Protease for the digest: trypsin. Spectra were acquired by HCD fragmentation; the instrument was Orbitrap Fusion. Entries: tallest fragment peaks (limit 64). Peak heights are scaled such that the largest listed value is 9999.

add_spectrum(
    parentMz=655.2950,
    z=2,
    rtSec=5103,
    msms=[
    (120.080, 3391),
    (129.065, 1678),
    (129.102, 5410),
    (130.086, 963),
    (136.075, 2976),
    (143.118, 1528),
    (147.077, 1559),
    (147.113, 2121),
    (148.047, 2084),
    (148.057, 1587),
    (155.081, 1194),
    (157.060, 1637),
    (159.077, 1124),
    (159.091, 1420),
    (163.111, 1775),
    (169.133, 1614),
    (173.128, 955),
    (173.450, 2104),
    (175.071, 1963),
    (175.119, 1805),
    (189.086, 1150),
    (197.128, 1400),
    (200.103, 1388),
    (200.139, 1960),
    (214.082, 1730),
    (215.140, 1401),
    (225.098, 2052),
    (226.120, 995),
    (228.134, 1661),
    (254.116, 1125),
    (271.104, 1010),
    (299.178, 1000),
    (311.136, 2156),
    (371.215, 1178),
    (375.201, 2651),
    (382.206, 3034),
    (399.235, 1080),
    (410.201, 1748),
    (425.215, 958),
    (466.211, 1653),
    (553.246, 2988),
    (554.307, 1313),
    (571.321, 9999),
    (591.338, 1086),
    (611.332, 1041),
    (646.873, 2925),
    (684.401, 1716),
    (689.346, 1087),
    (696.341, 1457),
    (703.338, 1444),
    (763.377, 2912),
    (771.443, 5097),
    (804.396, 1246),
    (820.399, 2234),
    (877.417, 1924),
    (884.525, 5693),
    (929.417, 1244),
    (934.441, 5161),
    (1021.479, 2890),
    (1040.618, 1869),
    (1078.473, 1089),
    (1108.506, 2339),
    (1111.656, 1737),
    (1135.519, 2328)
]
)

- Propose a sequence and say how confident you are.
  SSGGSGGGPLSHFY [99%]

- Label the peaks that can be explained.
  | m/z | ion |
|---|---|
| 466.211 | y3 |
| 553.246 | y4 |
| 763.377 | y6 |
| 820.399 | y7 |
| 877.417 | y8 |
| 934.441 | y9 |
| 1021.479 | y10 |
| 1135.519 | y12 |
| 175.071 | b2 |
| 157.060 | b2-H2O |
| 214.082 | b3-H2O |
| 271.104 | b4-H2O |
| 147.077 | a2 |
| 120.080 | immonium F |
| 136.075 | immonium Y |

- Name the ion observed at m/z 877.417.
  The peak at m/z 877.417 is y8: the last 8 residues (GGPLSHFY), charge 1+.

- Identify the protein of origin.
  Isoform 2 of Ribonucleoprotein PTB-binding 1 (RAVER1, Q8IY67-2), residues 627 to 640.

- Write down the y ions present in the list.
  y3, y4, y6, y7, y8, y9, y10 and y12.